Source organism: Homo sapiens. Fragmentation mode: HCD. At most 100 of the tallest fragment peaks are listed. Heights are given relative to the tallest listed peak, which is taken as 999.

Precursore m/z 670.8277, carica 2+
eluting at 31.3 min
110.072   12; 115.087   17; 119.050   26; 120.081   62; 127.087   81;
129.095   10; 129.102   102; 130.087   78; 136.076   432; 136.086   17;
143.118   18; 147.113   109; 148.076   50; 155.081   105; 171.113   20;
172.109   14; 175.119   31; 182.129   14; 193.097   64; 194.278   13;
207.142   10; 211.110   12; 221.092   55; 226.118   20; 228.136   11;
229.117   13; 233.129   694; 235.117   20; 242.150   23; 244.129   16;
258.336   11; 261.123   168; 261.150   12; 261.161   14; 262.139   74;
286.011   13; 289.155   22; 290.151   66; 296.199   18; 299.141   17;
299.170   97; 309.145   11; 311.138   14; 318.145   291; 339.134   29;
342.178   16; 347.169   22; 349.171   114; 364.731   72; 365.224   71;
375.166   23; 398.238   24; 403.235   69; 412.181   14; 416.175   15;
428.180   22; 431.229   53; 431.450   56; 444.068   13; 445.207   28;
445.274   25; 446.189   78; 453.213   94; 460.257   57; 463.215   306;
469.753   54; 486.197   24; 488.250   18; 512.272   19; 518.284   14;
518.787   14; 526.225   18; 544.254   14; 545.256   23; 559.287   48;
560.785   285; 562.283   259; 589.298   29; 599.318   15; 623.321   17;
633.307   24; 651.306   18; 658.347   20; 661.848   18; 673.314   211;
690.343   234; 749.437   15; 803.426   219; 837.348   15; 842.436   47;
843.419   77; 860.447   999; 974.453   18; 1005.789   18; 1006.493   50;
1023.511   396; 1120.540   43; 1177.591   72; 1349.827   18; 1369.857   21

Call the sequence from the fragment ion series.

For precursor m/z 670.8277 and charge 2+: neutral mass 1339.641 Da.

y fragments, read from the C-terminus, starting with one water and one proton (19.018):
y1 147.113: +128.095 = K
y2 262.139: +115.026 = D
y3 349.171: +87.032 = S
y4 463.215: +114.044 = N
y5 562.283: +99.068 = V
y6 690.343: +128.060 = Q
y7 803.426: +113.083 = L/I
y8 860.447: +57.021 = G
y9 1023.511: +163.064 = Y
y11 1177.591: +154.080 = a mass that would fit G + P
Remainder from the last y ion to MH+: 163.06 = Y

The b series is read from the N-terminus and starts from a proton (1.007):
b2 221.092: +220.085 = a mass that would fit G + Y
b3 318.145: +97.053 = P

The complement of y 1177.591 lies 57.03 from b 221.092: G

Matched to YGPYGLQVNSDK, 1339.641 Da calc. The masses do not tell L from I, so that choice is not read from the ladders.

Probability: 99%
Fragment assignments:
  127.09 int(GP-28)
  129.10 y1-18
  130.09 y1-17
  136.08 Imm-Y
  143.12 int(GL-28)
  147.11 y1
  155.08 int(GP)
  171.11 int(GL)
  193.10 a2
  221.09 b2
  228.14 int(QV)
  233.13 int(PY-28)
  242.15 int(LQ)
  244.13 y2-18
  261.12 int(PY)
  262.14 y2
  290.15 a3
  299.17 int(GLQ)
  318.15 b3
  342.18 int(QVN)
  349.17 y3
  375.17 int(GPYG)
  398.24 int(GLQV)
  416.18 int(VNSD)
  431.23 int(PYGL)
  445.21 y4-18
  446.19 y4-17
  463.22 y4
  545.26 y5-17
  559.29 int(PYGLQ)
  560.79 y10(2+)
  562.28 y5
  589.30 y11(2+)
  633.31 b6-18
  673.31 y6-17
  690.34 y6
  803.43 y7
  842.44 y8-18
  843.42 y8-17
  860.45 y8
  1006.49 y9-17
  1023.51 y9
  1177.59 y11